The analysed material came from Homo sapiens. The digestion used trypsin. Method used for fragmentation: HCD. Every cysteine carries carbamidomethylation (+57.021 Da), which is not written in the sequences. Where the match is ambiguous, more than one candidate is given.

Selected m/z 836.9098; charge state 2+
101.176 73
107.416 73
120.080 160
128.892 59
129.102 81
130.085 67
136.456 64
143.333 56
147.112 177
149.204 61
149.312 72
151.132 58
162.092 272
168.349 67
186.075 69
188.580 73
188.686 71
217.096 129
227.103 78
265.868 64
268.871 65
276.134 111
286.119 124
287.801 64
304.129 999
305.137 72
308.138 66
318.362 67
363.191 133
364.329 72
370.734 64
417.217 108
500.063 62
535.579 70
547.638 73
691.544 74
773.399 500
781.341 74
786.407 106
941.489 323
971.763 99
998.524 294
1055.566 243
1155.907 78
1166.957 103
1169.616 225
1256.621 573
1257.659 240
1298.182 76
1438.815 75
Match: [+42.0106]-FNISNGGPAPEAITDK 90%
PTMs: acetylation on the N-terminus
Formula: C73H113N19O26
Monoisotopic mass: 1671.8104 Da
Mass error: -3.2 ppm
Intensity explained: 57%
Cleavages seen: 7 of 15
From protein: Phosphoglucomutase-1 (PGM1, P36871)
Location: 131-146
Protein's organism: Homo sapiens
Labelled peaks: immonium F 120.080, y1-H2O 129.102, y1-NH3 130.085, y1 147.112, a1 162.092, internal-PE 227.103, a2 276.134, b2-H2O 286.119, b2 304.129, y3 363.191, b3 417.217, y7 773.399, y9 941.489, y10 998.524, y13 1256.621